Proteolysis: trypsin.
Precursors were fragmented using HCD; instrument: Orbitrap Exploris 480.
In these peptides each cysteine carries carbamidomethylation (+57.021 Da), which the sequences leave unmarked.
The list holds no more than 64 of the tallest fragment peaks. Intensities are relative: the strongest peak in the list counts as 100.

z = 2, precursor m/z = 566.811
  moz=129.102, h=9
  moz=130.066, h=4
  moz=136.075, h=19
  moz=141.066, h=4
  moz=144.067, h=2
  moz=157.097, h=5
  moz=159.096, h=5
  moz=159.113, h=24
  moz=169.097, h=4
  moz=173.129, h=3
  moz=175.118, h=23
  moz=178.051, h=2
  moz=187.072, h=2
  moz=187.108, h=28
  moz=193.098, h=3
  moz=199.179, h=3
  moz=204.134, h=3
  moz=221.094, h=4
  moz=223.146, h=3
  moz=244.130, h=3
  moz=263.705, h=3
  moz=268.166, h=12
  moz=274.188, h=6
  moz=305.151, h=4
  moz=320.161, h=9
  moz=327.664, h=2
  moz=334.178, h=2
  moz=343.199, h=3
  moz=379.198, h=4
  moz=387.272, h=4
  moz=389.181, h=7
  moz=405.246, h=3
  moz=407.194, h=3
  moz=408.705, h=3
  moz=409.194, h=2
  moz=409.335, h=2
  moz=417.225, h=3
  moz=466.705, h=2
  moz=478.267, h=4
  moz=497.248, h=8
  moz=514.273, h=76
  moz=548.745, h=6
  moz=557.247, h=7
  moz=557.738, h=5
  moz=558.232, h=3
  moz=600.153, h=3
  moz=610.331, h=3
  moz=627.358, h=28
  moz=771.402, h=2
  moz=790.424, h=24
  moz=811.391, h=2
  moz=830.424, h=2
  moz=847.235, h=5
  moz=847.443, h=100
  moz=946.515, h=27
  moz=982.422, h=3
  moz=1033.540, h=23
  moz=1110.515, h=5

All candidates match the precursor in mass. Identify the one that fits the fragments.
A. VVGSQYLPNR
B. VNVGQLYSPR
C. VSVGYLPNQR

Answer: C
Looking at matched b and y ions, we get 4 for A, 2 for B and 11 for C.

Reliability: confident
Interpreted peaks:
  129.102 int(VG-CO)
  136.075 immonium Y
  157.097 int(VG)
  159.113 a2
  169.097 b2-H2O
  175.118 y1
  187.108 b2
  193.098 int(GY-CO)
  221.094 int(GY)
  244.130 int(SVG)
  268.166 b3-H2O
  320.161 int(VGY)
  334.178 int(GYL)
  343.199 b4
  407.194 int(SVGY)
  417.225 y3
  497.248 y4-NH3
  514.273 y4
  610.331 y5-NH3
  627.358 y5
  790.424 y6
  830.424 b8
  847.443 y7
  946.515 y8
  1033.540 y9